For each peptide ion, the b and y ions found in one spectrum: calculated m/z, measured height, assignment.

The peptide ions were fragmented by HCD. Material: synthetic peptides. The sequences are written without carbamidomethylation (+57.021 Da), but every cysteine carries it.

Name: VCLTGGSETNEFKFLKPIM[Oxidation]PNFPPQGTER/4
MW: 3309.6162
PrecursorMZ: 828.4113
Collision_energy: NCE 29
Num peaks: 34
175.119 6 y1
260.106 100 b2
373.190 20 b3
392.701 29 y7^2
462.231 3 y4
466.235 2 y8^2
474.238 8 b4
571.783 7 y10^2
645.301 4 y11^2
687.342 13 y6
750.369 16 y13^2
784.395 50 y7
814.417 8 y14^2
836.430 2 y21^3
879.444 4 y22^3
906.453 3 b16^2
908.455 2 y23^3
927.462 11 y24^3
931.463 11 y8
944.493 10 y16^2
946.469 31 y25^3
950.472 2 b25^3
980.152 51 y26^3
1008.540 4 y17^2
1017.846 41 y27^3
1045.506 3 y9
1082.075 3 y18^2
1142.559 37 y10
1146.596 3 y19^2
1203.617 3 y20^2
1254.141 3 y21^2
1289.594 4 y11
1312.648 3 b23^2
1499.731 4 y13

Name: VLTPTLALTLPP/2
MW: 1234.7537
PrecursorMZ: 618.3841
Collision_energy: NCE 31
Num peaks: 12
116.071 5 y1
213.123 100 y2
213.160 5 b2
314.207 2 b3
326.207 1 y3
411.260 1 b4
512.308 1 b5
625.392 2 b6
696.429 3 b7
809.513 2 b8
910.561 2 b9
1023.645 1 b10

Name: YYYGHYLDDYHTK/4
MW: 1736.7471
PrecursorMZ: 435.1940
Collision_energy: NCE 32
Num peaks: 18
147.113 93 y1
248.160 100 y2
274.645 61 y4^2
327.134 21 b2
332.158 53 y5^2
385.219 53 y3
397.852 19 y9^3
416.860 27 y10^3
471.214 44 y11^3
527.746 23 y8^2
548.283 85 y4
596.275 63 y9^2
624.786 76 y10^2
663.310 48 y5
706.318 86 y11^2
778.337 96 y6
891.421 76 y7
1054.484 85 y8

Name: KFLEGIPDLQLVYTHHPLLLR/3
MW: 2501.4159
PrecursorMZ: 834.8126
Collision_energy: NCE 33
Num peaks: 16
175.119 62 y1
276.171 12 b2
611.424 100 y5
688.403 31 b6
748.483 59 y6
885.542 36 y7
900.483 20 b8
908.017 55 y15^2
986.589 39 y8
993.070 17 y17^2
1057.591 14 y18^2
1141.625 18 b10
1149.653 71 y9
1248.721 32 y10
1361.805 23 y11
1815.028 21 y15

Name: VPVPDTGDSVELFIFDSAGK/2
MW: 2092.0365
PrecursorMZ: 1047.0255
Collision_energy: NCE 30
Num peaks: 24
147.113 10 y1
197.128 83 b2
204.134 21 y2
275.171 11 y3
296.197 29 b3
362.203 29 y4
477.230 24 y5
624.299 32 y6
737.383 19 y7
781.373 8 b8
884.451 25 y8
899.431 100 y17^2
948.965 9 y18^2
967.473 6 b10
997.491 24 y19^2
1096.516 9 b11
1126.578 22 y10
1209.600 7 b12
1312.678 11 y12
1427.705 10 y13
1484.727 11 y14
1585.774 8 y15
1700.801 8 y16
1797.854 25 y17

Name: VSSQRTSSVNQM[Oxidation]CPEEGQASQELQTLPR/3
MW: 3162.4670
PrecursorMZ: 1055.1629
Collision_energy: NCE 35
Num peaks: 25
175.119 21 y1
272.172 100 y2
385.256 36 y3
486.303 34 y4
558.299 13 b5
587.794 14 b11^2
614.362 36 y5
659.347 10 b6
661.312 10 b12^2
727.446 41 y6
746.379 16 b7
833.411 34 b8
841.921 10 y15^2
856.489 38 y7
932.480 41 b9
984.547 24 y8
1046.522 54 b10
1071.579 74 y9
1142.616 69 y10
1174.581 26 b11
1270.675 15 y11
1321.616 18 b12
1327.696 93 y12
1481.647 15 b13
1682.834 43 y15

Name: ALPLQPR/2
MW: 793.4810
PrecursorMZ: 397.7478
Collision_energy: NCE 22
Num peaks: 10
175.119 1 y1
185.128 8 b2
257.161 1 y4^2
272.172 2 y2
282.181 1 b3
305.687 100 y5^2
362.229 1 y6^2
400.230 7 y3
513.314 4 y4
610.367 40 y5

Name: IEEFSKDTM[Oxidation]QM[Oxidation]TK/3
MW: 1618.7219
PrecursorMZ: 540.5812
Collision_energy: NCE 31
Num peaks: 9
147.113 31 y1
243.134 59 b2
248.160 8 y2
519.245 13 b4
551.249 21 y9^2
624.784 57 y10^2
689.305 100 y11^2
753.826 99 y12^2
886.365 15 y7

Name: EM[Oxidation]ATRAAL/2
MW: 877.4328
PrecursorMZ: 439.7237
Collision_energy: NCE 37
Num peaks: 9
132.102 18 y1
203.139 4 y2
274.176 1 y3
277.085 2 b2
430.277 11 y4
531.325 29 y5
602.362 100 y6
605.271 1 b5
749.397 2 y7

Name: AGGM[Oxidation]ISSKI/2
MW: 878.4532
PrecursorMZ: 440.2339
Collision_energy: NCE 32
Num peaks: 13
129.066 42 b2
132.102 36 y1
186.087 42 b3
260.197 43 y2
333.123 50 b4
347.229 26 y3
347.694 11 y6^2
434.261 100 y4
446.207 9 b5
547.345 63 y5
694.380 10 y6
751.402 16 y7
808.423 39 y8

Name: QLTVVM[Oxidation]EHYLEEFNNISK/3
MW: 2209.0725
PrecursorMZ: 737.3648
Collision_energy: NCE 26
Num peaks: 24
147.113 5 y1
234.145 17 y2
242.150 21 b2
343.198 3 b3
347.229 4 y3
442.266 1 b4
461.272 4 y4
559.271 1 b9^2
575.315 8 y5
628.812 1 y10^2
697.341 7 y11^2
722.383 10 y6
761.862 7 y12^2
835.380 46 y13^2
851.426 12 y7
884.914 100 y14^2
934.448 31 y15^2
954.471 3 b8
980.468 23 y8
984.972 79 y16^2
1041.514 5 y17^2
1093.552 12 y9
1256.616 7 y10
1522.717 1 y12